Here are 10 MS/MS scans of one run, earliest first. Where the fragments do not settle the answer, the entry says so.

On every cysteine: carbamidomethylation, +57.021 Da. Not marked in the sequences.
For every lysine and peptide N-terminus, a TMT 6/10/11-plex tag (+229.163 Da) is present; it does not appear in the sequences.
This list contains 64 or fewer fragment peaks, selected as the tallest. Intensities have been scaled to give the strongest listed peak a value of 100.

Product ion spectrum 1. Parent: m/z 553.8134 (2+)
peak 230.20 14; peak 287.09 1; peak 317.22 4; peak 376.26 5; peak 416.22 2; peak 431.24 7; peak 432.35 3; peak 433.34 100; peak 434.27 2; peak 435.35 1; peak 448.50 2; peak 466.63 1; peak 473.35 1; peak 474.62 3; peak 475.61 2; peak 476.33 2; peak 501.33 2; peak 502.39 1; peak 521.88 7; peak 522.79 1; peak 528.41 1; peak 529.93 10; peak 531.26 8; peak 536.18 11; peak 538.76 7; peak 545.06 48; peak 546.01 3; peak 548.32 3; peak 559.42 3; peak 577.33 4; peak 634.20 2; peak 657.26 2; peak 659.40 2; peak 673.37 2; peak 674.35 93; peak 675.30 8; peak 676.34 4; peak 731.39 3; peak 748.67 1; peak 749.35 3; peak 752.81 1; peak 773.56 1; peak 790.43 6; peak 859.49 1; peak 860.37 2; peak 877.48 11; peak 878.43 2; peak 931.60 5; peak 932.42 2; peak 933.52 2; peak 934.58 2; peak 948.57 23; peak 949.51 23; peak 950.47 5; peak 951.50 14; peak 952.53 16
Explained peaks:
376.26  y1 +K
433.34  y2 +G
577.33  y4 +SG
674.35  b6
559.42  y4-H2O
657.26  b6-NH3
545.06  precursor-H2O++
434.27  y2 isotope
675.30  b6 isotope
Sequence: Q(+0.98)GGGSGGK (very likely, 85%)

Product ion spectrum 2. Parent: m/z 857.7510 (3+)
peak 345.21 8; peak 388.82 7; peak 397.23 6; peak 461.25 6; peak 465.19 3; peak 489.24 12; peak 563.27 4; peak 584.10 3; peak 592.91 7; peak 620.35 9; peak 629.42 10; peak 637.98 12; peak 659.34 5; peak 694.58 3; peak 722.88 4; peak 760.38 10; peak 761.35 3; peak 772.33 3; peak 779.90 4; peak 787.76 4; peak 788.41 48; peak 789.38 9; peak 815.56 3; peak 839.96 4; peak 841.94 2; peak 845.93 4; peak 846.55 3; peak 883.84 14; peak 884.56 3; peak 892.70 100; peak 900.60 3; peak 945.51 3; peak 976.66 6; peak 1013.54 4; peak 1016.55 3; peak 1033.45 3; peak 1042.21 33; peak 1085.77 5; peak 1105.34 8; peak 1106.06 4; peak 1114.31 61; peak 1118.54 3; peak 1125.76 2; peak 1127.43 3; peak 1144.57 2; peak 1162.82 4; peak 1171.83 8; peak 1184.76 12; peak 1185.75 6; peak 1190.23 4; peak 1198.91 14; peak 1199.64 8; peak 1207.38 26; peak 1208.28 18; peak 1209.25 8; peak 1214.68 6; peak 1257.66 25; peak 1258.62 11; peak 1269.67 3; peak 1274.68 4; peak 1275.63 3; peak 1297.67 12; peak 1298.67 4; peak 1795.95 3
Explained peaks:
563.27  y5
620.35  y6 +G
388.82  y7++ +R
1274.68  y13
637.98  y13++
694.58  y14++ +L
722.88  y15++ +G
779.90  y16++ +N
815.56  y17++ +A
892.70  y19++ +PG
1042.21  y22++ +P(+15.99)GE
1085.77  y23++ +S
1114.31  y24++ +G
345.21  b1 +D
489.24  b3 +GS
659.34  b5 +P(+15.99)G
788.41  b6 +E
1013.54  b9 +PGA
1127.43  b10 +N
1184.76  b11 +G
1297.67  b12 +L
1795.95  b18
1125.76  b23++
1198.91  b24++ +F
945.51  y9-NH3
1016.55  y10-NH3
1144.57  y12-NH3
1257.66  y13-NH3
1105.34  y24-H2O++
1190.23  b24-H2O++
461.25  a3
760.38  a6
883.84  y19-H2O++ or y19-NH3++
789.38  b6 isotope
1185.75  b11 isotope
1258.62  y13-NH3 isotope
1275.63  y13 isotope
1298.67  b12 isotope
Sequence: DGSP(+15.99)GEPGANGLP(+15.99)GAAGERGPSGFR (likely, 75%)

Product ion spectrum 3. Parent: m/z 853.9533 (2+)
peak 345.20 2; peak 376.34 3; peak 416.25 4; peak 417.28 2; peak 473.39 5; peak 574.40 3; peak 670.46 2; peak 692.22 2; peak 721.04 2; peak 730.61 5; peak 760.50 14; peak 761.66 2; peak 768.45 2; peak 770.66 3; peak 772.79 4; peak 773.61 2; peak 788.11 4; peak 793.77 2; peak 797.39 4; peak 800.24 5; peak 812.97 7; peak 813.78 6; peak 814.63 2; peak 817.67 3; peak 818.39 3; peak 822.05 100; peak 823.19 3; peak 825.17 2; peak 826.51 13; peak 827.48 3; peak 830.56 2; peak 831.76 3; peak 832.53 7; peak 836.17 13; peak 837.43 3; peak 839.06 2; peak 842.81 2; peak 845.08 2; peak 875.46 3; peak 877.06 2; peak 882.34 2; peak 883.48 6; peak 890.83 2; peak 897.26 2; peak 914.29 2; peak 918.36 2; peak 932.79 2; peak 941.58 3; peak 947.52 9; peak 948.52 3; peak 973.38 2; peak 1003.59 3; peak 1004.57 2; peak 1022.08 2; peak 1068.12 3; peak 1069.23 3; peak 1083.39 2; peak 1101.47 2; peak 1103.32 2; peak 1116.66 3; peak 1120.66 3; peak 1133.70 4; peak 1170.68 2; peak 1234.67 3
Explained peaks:
376.34  y1 +K
473.39  y2 +P
574.40  y3 +T
760.50  y5 +GE
875.46  y6 +N(+0.98)
1003.59  y7 +Q
832.53  b5
947.52  b6 +N(+0.98)
1004.57  b7 +G
1133.70  b8 +E
1234.67  b9 +T
416.25  a2
845.08  precursor-H2O++
761.66  y5 isotope
948.52  b6 isotope
Sequence: DVM(+15.99)LQN(+0.98)GETPK (near certain, 99%)

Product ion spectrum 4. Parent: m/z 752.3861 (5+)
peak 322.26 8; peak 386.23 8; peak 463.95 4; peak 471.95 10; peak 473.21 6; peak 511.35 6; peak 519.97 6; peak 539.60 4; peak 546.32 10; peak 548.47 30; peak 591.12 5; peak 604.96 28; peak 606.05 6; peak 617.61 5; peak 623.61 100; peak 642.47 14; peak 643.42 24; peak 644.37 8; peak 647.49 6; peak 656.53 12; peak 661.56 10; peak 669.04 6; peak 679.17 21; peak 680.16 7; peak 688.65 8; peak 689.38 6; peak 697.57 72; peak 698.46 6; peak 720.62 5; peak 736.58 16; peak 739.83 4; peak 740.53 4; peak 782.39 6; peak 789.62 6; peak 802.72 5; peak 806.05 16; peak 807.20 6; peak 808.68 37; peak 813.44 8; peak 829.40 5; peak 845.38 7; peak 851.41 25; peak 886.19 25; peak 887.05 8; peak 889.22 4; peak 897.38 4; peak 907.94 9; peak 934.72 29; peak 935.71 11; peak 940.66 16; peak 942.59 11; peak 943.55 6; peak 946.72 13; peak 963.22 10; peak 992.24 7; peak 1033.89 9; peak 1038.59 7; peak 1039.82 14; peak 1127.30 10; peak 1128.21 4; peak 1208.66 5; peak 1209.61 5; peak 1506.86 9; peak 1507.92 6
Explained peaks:
473.21  y2 +PK
942.59  y7
471.95  y7++
679.17  y9++ +GK
907.94  y24+++
546.32  b4
813.44  b7 +PP(+15.99)G
1038.59  b9 +PQ
548.47  b10++ +G
1208.66  b11 +L
604.96  b11++
697.57  b13++ +QG
1506.86  b14 +I
946.72  b19++
643.42  y4 or b5
943.55  y7 isotope
1209.61  b11 isotope
1507.92  b14 isotope
Sequence: GDSGPP(+15.99)GPQGLQGIP(+15.99)GTGGPP(+15.99)GENGKP(+15.99)GEP(+15.99)GPK (long shot, 30%)

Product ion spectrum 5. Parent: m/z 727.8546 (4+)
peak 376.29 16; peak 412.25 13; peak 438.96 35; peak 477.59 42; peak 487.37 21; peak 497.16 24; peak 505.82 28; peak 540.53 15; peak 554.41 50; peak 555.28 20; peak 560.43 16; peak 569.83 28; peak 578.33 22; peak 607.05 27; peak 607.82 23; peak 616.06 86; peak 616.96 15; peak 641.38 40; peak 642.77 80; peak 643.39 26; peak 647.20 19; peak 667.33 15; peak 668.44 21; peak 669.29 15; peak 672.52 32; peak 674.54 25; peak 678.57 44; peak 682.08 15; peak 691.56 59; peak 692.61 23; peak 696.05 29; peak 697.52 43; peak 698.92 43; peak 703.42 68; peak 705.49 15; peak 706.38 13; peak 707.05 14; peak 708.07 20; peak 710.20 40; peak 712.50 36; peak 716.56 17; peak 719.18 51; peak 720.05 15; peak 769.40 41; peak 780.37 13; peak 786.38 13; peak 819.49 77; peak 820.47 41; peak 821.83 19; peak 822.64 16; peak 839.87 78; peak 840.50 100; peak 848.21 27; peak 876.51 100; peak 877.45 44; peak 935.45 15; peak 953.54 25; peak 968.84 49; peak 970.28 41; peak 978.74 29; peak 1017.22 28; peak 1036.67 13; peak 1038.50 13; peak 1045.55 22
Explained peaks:
554.41  y6
641.38  y7 +S
712.50  y8 +A
769.40  y9 +G
953.54  y11 +PS
505.82  y12++ +G
569.83  y13++ +Q
839.87  y19++
968.84  y22++ +P(+15.99)GS
1017.22  y23++ +P
1045.55  y24++ +G
578.33  b4
691.56  b5 +L
819.49  b6 +Q
876.51  b7 +G
978.74  b19++
555.28  y6 isotope
692.61  b5 isotope
820.47  b6 isotope
877.45  b7 isotope
Sequence: GFSGLQGPP(+15.99)GSPGSP(+15.99)GEQGPSGASGPAGPR (long shot, 30%); GFSGLQGPPGSP(+15.99)GSP(+15.99)GEQGPSGASGPAGPR (long shot, 25%); GFSGLQGPP(+15.99)GSP(+15.99)GSPGEQGPSGASGPAGPR (long shot, 10%)

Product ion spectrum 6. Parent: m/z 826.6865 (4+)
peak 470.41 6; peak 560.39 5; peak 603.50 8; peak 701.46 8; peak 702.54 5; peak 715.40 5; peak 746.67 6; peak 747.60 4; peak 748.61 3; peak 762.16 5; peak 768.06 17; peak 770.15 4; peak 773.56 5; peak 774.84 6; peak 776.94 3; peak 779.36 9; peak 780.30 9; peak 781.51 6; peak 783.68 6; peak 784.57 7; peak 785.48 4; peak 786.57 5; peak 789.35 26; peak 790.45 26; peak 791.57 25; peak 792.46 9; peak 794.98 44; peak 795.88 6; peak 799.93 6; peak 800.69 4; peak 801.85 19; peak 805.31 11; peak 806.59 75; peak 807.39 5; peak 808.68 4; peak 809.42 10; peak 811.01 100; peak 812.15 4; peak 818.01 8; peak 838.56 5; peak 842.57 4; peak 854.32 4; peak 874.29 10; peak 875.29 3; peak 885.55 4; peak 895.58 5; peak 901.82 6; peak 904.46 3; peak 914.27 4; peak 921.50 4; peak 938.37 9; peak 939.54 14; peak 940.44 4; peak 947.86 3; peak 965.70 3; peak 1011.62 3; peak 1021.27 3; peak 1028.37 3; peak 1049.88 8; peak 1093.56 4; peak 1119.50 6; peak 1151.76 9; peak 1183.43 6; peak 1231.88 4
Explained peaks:
1119.50  y7
874.29  y13++
938.37  y14++ +Q
789.35  y18+++
701.46  b4
838.56  b5 +H
939.54  b6 +T
779.36  b11++
1049.88  b16++
921.50  b6-H2O
702.54  b4 isotope
940.44  b6 isotope
Sequence: EQTLHTPVMM(+31.99)QTPQLTSTIM(+15.99)REPK (long shot, 15%); EQTLHTPVM(+31.99)MQTPQLTSTIM(+15.99)REPK (long shot, 15%)

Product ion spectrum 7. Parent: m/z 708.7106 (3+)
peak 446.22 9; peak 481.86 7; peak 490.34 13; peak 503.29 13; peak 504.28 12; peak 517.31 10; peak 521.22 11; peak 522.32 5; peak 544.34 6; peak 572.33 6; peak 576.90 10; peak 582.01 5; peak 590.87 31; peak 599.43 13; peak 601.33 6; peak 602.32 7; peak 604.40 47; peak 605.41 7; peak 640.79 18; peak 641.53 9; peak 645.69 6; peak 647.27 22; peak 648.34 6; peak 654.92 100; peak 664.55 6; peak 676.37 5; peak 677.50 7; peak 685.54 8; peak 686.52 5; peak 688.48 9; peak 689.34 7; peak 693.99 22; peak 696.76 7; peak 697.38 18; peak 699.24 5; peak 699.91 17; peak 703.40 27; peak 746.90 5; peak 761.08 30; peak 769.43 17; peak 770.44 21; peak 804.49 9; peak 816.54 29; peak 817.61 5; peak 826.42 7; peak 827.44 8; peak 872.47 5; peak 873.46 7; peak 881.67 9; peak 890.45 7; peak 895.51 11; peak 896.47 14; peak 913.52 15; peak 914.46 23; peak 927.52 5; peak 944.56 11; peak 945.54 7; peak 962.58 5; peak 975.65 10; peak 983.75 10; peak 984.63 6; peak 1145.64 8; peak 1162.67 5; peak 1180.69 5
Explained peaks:
517.31  y5
604.40  y6 +S
703.40  y7 +V
816.54  y8 +I
944.56  y9 +Q
1162.67  y10 +W(+31.99)
602.32  b3 +RDT
962.58  b7
481.86  b7++
1180.69  b8 +W(+31.99)
590.87  b8++
654.92  b9++ +Q
761.08  b11++ +IV
804.49  b12++ +S
890.45  b14++ +AT
975.65  b16++ +VA
927.52  y9-NH3
1145.64  y10-NH3
873.46  b6-H2O
881.67  b14-H2O++
446.22  y4 or b6++
605.41  y6 isotope
817.61  y8 isotope
Sequence: RDTSTTAW(+31.99)QIVSATVAR (very likely, 90%)

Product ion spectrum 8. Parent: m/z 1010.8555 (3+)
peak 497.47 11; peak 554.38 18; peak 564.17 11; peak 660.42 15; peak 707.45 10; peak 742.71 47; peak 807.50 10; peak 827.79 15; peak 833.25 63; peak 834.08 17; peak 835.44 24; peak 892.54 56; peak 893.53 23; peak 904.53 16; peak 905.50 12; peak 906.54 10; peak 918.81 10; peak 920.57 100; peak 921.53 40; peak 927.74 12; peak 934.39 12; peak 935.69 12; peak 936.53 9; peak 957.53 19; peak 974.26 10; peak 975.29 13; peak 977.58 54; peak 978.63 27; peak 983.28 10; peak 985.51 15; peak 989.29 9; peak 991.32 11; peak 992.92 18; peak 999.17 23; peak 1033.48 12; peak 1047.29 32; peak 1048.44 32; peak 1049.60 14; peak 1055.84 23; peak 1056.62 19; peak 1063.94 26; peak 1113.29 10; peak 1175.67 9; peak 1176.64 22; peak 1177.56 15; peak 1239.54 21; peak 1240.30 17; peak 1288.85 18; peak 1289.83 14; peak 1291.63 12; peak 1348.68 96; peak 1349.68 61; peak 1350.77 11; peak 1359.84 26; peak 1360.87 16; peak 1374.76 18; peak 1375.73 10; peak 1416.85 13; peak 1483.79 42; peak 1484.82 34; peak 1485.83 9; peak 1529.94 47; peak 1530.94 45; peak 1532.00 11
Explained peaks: nothing assigned
Sequence: no confident match

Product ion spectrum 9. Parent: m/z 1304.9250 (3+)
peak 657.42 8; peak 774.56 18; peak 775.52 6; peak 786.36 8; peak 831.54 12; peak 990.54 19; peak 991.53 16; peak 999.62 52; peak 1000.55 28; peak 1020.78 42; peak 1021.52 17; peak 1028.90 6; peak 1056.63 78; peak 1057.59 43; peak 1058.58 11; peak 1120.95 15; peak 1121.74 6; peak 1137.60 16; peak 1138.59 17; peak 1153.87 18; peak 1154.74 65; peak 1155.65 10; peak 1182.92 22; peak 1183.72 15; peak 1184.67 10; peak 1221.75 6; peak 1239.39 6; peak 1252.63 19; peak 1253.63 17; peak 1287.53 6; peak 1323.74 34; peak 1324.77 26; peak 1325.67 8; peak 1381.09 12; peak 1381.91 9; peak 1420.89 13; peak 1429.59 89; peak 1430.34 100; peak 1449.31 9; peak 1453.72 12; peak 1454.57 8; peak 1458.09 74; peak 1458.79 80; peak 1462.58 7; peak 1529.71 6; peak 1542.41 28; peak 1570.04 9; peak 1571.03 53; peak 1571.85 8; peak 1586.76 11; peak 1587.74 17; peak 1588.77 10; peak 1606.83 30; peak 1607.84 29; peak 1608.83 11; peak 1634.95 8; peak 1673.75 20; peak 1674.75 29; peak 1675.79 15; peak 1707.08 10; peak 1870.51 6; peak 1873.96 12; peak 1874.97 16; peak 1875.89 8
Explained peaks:
657.42  y5
786.36  y6 +E
990.54  y8 +GF
1137.60  y9 +F
1252.63  y10 +D
1529.71  y13 +GGY
1586.76  y14 +G
1673.75  y15 +S
1020.78  y19++
1182.92  y23++
1239.39  y24++ +P(+15.99)
1287.53  y25++ +P
1429.59  y28++ +P(+15.99)P(+15.99)G
1458.09  y29++ +G
774.56  b6
831.54  b7 +G
999.62  b9 +PA
1056.63  b10 +G
1606.83  b16
1873.96  b19 +PP(+15.99)G
1120.95  b23++
1462.58  b30++
775.52  b6 isotope
1000.55  b9 isotope
1057.59  b10 isotope
1253.63  y10 isotope
1607.84  b16 isotope
1874.97  b19 isotope
Sequence: GSQGSQGPAGP(+15.99)P(+15.99)GPP(+15.99)GPP(+15.99)GPP(+15.99)GVSGGGYDFGFEGDFYR (long shot, 20%); GSQGSQGPAGPP(+15.99)GP(+15.99)P(+15.99)GPP(+15.99)GPP(+15.99)GVSGGGYDFGFEGDFYR (long shot, 10%)

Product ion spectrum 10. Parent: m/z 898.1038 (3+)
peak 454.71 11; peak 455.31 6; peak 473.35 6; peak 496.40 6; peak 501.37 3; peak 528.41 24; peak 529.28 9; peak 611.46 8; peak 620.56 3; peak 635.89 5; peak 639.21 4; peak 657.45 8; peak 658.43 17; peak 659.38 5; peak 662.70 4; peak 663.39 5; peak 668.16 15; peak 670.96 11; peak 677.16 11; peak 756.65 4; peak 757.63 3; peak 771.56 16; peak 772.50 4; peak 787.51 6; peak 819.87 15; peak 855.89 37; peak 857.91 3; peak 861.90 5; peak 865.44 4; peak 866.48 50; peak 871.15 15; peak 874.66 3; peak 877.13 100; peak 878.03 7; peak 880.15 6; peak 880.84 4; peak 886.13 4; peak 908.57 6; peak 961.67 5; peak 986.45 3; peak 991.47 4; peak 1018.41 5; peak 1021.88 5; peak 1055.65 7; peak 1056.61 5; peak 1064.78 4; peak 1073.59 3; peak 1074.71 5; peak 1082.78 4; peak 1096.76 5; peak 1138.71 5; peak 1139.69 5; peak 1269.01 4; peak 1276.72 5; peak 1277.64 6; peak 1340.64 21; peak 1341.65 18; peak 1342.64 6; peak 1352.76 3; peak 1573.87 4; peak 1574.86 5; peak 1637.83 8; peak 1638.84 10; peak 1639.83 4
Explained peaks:
1340.64  y11
670.96  y11++
1637.83  y14 +PSL
819.87  y14++
961.67  y16++ +HM(+15.99)
1082.78  y18++ +EL
658.43  b4
771.56  b5 +L
908.57  b6 +H
454.71  b6++
1055.65  b7 +M(+15.99)
528.41  b7++
620.56  b9++ +PS
1352.76  b10 +L
677.16  b10++
1096.76  b17++
1073.59  y18-H2O++
611.46  b9-H2O++
668.16  b10-H2O++
659.38  b4 isotope
772.50  b5 isotope
1056.61  b7 isotope
1341.65  y11 isotope
Sequence: LADELHM(+15.99)PSLPEM(+31.99)MFGDNVLR (toss-up, 60%); LADELHM(+15.99)PSLPEMM(+31.99)FGDNVLR (long shot, 25%)

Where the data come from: Species of origin: Mus musculus. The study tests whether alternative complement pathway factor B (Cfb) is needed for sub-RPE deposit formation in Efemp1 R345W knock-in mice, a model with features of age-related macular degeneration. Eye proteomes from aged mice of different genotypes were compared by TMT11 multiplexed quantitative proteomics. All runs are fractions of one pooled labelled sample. Proteins were subjected to digestion with trypsin. Instrument and fragmentation method: Orbitrap Fusion Lumos, CID. Fragment masses are of low resolution, good to about 0.5 m/z.